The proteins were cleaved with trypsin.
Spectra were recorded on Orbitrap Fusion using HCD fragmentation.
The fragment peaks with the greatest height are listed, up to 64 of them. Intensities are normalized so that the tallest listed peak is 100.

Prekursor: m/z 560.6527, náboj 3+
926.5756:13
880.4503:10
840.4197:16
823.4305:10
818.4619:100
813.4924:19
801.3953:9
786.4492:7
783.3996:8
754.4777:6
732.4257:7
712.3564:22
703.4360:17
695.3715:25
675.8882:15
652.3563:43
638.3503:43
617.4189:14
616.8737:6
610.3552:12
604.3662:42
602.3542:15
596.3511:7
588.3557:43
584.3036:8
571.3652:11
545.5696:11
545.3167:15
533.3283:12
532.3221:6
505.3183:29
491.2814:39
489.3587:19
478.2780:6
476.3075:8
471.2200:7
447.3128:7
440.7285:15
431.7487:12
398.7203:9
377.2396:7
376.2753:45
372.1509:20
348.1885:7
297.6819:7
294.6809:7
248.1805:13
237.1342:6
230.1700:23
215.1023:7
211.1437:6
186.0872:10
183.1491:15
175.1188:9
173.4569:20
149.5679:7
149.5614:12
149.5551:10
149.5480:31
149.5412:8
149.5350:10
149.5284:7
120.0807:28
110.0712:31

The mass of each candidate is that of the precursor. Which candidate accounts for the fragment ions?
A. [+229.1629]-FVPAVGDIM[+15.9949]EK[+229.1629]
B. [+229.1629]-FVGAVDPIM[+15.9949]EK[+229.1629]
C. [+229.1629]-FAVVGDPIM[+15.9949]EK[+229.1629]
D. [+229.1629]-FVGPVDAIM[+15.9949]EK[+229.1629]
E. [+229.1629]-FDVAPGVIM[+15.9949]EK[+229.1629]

B, namely [+229.1629]-FVGAVDPIM[+15.9949]EK[+229.1629].

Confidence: firm, 99%
What each peak is:
376.2753,y1+
505.3183,y2+
652.3563,y3+
431.7487,y5++
377.2396,b1+
476.3075,b2+
533.3283,b3+
604.3662,b4+
703.4360,b5+
818.4619,b6+
588.3557,y3-CH4SO+
120.0807,imm(F)
230.1700,tag ion